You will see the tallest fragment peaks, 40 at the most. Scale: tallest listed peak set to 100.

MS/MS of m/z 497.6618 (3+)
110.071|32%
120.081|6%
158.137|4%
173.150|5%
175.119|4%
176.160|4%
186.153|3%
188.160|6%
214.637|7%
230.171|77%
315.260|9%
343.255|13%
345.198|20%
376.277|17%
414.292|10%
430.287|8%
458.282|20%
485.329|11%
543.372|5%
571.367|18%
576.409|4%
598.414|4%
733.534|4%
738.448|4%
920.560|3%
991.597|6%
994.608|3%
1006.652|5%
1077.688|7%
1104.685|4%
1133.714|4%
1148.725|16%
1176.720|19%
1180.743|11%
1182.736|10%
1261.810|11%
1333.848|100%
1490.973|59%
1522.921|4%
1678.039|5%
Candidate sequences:
1. [+229.1629]-LAALC[+57.0215]K[+229.1629]K[+229.1629], probability 99%
Elemental formula: C59[13C]12H126N13[15N]3O15S; Calculated monoisotopic mass: 1489.9623 Da; Cleavages seen: 6 of 6; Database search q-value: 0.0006
Labelled peaks:
110.071|32% "unassigned"
120.081|6% "unassigned"
158.137|4% "unassigned"
173.150|5% "unassigned"
175.119|4% "unassigned"
176.160|4% "unassigned"
186.153|3% "unassigned"
188.160|6% "unassigned"
214.637|7% "unassigned"
230.171|77% "cleaved tag"
315.260|9% "a1"
343.255|13% "b1"
345.198|20% "unassigned"
376.277|17% "y1"
414.292|10% "b2"
430.287|8% "unassigned"
458.282|20% "unassigned"
485.329|11% "b3"
543.372|5% "unassigned"
571.367|18% "unassigned"
576.409|4% "unassigned"
598.414|4% "b4"
733.534|4% "y2"
738.448|4% "unassigned"
920.560|3% "unassigned"
991.597|6% "unassigned"
994.608|3% "unassigned"
1006.652|5% "y4"
1077.688|7% "y5"
1104.685|4% "unassigned"
1133.714|4% "unassigned"
1148.725|16% "y6"
1176.720|19% "unassigned"
1180.743|11% "unassigned"
1182.736|10% "unassigned"
1261.810|11% "unassigned"
1333.848|100% "unassigned"
1490.973|59% "precursor"
1522.921|4% "unassigned"
1678.039|5% "unassigned"

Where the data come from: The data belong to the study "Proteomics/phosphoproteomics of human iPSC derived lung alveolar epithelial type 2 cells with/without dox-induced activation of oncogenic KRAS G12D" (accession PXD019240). Species: Homo sapiens. Recorded for this sample: strain: iPSC line with NKX2-1 GFP and SFTPC tdTomato reporters; material: iPSC-derived alveolar epithelial type 2 cells; genotype: doxycycline-inducible KRAS G12D in AAVS1; extract: whole proteome; tmt mix: doxycycline vs vehicle. Proteolysis: trypsin. Data were collected on Q Exactive HF-X. The software merged each recognised isotope cluster into one peak at charge 1.